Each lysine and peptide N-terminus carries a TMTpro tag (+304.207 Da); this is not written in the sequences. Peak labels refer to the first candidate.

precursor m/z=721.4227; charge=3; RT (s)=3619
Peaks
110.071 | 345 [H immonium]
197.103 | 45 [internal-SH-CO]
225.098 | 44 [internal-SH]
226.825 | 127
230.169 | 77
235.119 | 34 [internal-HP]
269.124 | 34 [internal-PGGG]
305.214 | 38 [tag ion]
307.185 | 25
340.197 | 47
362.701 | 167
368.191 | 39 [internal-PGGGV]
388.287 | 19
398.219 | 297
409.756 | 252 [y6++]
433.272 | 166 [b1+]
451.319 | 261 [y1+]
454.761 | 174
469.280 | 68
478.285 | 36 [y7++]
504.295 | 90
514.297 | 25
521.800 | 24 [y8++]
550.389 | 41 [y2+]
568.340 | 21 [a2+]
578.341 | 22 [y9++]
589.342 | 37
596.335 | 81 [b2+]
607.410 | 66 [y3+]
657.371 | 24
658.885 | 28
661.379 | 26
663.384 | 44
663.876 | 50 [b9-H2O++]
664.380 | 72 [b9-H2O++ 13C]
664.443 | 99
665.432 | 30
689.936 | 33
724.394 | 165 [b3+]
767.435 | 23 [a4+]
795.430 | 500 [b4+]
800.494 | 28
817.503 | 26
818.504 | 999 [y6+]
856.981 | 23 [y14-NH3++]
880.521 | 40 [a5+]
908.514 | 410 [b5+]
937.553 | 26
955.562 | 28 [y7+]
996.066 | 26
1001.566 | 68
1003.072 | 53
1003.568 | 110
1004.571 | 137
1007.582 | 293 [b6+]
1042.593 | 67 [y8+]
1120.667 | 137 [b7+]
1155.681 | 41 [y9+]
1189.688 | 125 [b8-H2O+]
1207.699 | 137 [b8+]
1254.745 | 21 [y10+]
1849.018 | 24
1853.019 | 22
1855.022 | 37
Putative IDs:
1. QYQAIVLSHPGGGVK: high
Mods: only the fixed ones
Elemental formula: C86[13C]14H162N22[15N]4O26
Precursor mass error: -1.9 ppm
Matched intensity: 70%
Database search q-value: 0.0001

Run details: Digestion was done with trypsin. The instrument used was Orbitrap Fusion Lumos.